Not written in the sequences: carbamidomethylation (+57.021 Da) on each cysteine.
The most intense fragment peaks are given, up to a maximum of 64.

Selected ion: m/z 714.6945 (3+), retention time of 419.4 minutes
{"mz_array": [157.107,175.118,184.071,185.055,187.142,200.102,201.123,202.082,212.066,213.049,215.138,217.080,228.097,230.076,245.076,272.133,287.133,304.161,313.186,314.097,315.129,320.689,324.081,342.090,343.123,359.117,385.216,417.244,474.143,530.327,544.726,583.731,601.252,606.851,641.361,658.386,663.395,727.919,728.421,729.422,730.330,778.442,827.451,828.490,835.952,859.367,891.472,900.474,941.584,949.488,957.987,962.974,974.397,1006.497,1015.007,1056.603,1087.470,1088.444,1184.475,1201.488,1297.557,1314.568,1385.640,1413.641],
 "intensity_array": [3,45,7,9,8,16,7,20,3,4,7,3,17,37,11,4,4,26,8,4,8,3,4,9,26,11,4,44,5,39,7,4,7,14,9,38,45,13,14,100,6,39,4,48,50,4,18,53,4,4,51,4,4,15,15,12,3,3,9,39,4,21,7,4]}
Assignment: (ac)-ANDEDTELRDLVAQILER
Probability: 0.99
Elemental formula: C89H148N26O35; Mass error: +0.8 ppm; Share of listed intensity explained: 90%; Cleavages seen: 17 of 17; From protein: FGFR1 oncogene partner (FOP) N-terminal dimerisation domain-containing protein (TRIADDRAFT_56432, B3RY43); Protein positions: 2-19; Precursor neutral mass: 2141.062 Da; Order taken from the database: none
Fragment ions: 729.422 is y6; 900.474 is y15 2+; 957.987 is y16 2+; 835.952 is y14 2+; 828.490 is y7; 663.395 is y11 2+; 175.118 is y1; 417.244 is y3; 778.442 is y13 2+; 1201.488 is b10; 530.327 is y4; 658.386 is y5; 230.076 is int. ND; 343.123 is b3; 304.161 is y2; 1314.568 is b11; 202.082 is int. ND-CO; 891.472 is y15-H2O 2+; 228.097 is b2; 200.102 is a2; 1006.497 is y17-NH3 2+; 1015.007 is y17 2+; 606.851 is y10 2+; 728.421 is y12 2+ isotope; 727.919 is y12 2+; 1056.603 is y9; 359.117 is int. NDE; 245.076 is int. DE; 1184.475 is b10-NH3; 641.361 is y5-NH3; 313.186 is int. AQI; 315.129 is a3; 601.252 is b10 2+; 1385.640 is a12; 474.143 is int. NDED; 272.133 is int. RD; 287.133 is y2-NH3; 385.216 is int. LRD; 1413.641 is b12; 1297.557 is b11-NH3; 320.689 is y5-H2O 2+; 217.080 is int. DT; 157.107 is y1-H2O

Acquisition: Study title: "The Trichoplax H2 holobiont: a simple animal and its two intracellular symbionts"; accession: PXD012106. The sample derives from Trichoplax sp. H2. Experimental condition: material: whole animals. Digestion: trypsin. Fragmentation was carried out by HCD, with Q Exactive as the instrument.